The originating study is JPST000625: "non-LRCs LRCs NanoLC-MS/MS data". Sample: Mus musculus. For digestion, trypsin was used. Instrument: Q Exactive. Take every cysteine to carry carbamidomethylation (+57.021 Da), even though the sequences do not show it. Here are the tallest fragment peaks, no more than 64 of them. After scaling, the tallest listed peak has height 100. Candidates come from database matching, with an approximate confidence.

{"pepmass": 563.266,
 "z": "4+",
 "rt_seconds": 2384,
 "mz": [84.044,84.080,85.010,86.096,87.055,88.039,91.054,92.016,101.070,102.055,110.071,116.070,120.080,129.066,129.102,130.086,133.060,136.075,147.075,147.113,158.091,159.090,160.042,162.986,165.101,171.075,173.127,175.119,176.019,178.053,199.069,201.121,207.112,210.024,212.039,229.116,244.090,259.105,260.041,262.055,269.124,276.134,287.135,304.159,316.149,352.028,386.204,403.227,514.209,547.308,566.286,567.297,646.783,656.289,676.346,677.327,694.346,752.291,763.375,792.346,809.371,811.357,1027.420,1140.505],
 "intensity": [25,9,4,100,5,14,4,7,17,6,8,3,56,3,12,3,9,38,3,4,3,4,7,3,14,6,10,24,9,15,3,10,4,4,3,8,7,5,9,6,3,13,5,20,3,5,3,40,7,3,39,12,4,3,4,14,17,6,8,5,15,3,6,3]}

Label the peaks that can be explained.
{"175.119": "y1+", "304.159": "y2+", "403.227": "y3+", "566.286": "y4+", "694.346": "y5+", "809.371": "y6+", "276.134": "b2+", "811.357": "b7+", "1027.420": "b9+", "514.209": "b9++", "1140.505": "b10+", "158.091": "y1-NH3+", "287.135": "y2-NH3+", "386.204": "y3-NH3+", "676.346": "y5-H2O+", "677.327": "y5-NH3+", "792.346": "y6-NH3+", "259.105": "b2-NH3+", "656.289": "b12-NH3++", "173.127": "internal SL-CO", "201.121": "internal SL", "229.116": "internal DI", "244.090": "internal DQ", "316.149": "internal SLD", "84.044": "imm. E-H2O", "86.096": "imm. L/I", "88.039": "imm. D", "101.070": "imm. Q", "102.055": "imm. E", "110.071": "imm. H", "120.080": "imm. F", "136.075": "imm. Y"}

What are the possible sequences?
FQSSHHSTDITSLDQYVER - 99%

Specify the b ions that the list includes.
b2, b7, b9 and b10.

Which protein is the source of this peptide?
Endoplasmin (Hsp90b1, P08113), residues 512 to 530.